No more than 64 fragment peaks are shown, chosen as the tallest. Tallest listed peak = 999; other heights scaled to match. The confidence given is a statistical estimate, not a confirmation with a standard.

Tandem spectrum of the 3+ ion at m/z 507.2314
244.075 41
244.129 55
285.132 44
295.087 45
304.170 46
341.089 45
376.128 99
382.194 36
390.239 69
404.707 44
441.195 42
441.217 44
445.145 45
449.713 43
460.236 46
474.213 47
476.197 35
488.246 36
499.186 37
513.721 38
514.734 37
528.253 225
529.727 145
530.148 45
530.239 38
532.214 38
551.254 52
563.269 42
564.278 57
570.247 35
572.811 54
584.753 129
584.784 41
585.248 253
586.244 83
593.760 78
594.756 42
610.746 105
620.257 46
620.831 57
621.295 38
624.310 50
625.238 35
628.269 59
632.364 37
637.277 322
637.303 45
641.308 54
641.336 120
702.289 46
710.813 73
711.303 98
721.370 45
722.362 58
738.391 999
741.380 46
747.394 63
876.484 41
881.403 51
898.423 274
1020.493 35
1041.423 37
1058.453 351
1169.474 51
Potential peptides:
- VFSQC[Carbamidomethyl]C[Carbamidomethyl]PLSHER (99%)
Mods: carbamidomethylation on C5 and carbamidomethylation on C6; Theoretical neutral mass: 1518.6708 Da; Precursor mass error: +1.1 ppm; Share of listed intensity explained: 65%; Measured neutral mass: 1518.672 Da
Peak assignments: {"376.128": "internal SQC[Carbamidomethyl]", "441.195": "y7-NH3++", "441.217": "y3", "449.713": "y7++", "474.213": "y11+++", "528.253": "y4", "529.727": "y8++", "564.278": "internal PLSHE", "584.753": "y9-H2O++", "585.248": "y9-NH3++", "593.760": "y9++", "624.310": "y5-NH3", "628.269": "y10-H2O++", "637.277": "y10++", "641.336": "y5", "702.289": "y11-NH3++", "710.813": "y11++", "721.370": "y6-NH3", "738.391": "y6", "881.403": "y7-NH3", "898.423": "y7", "1041.423": "y8-NH3", "1058.453": "y8", "1169.474": "y9-NH3"}

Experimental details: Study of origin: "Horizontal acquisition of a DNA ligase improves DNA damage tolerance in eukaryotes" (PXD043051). The sample under study is from Adineta vaga. Experimental condition: material: whole animal soluble protein extract. For digestion, trypsin was used. The experiment used timsTOF Pro as its mass spectrometer.